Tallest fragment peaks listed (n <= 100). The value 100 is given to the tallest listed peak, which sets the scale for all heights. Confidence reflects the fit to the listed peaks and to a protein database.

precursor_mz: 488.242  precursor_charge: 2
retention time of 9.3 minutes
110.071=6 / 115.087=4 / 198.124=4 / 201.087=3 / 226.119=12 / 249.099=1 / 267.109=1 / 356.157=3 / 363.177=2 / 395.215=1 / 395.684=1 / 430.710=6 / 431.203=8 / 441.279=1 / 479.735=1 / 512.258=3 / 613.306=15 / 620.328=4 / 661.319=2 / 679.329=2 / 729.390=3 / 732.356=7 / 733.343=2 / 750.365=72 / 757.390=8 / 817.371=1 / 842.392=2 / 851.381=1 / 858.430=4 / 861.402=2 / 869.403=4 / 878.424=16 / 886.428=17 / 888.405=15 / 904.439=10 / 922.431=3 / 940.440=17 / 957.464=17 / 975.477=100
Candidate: PQHTRHEA (0.99)
Modifications: none
Explained intensity: 80%
Cleavages seen: 7 of 7
Residues the ladder does not order: none
Fragment assignments:
- y3+ +HEA, 356.157
- y4+ +R, 512.258
- y5+ +T, 613.306
- y6+ +H, 750.365
- y7+ +Q, 878.424
- b2+ +PQ, 226.119
- b3+ +H, 363.177
- b5+ +TR, 620.328
- b6+ +H, 757.390
- b7+ +E, 886.428
- y2-H2O+, 201.087
- y6-H2O+, 732.356
- y6-NH3+, 733.343
- y7-NH3+, 861.402
- y7-H2O++, 430.710
- y7-NH3++, 431.203
- b7-NH3+, 869.403
- a2+, 198.124
- a6+, 729.390
- a7+, 858.430
- p+, 975.477
- internal-HE-H2O, 249.099
- internal-HE, 267.109
- internal-HTR, 395.215
- immonium H, 110.071

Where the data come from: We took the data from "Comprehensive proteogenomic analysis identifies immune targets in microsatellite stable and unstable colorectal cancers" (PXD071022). Species: Homo sapiens. Experimental condition: material: primary tumor tissue (colon); clinical group: colorectal adenocarcinoma; extract: HLA class I peptides (W6/32 immunoprecipitation). The peptides under study were measured in the absence of a protease digestion step. For these measurements the instrument was Orbitrap Ascend.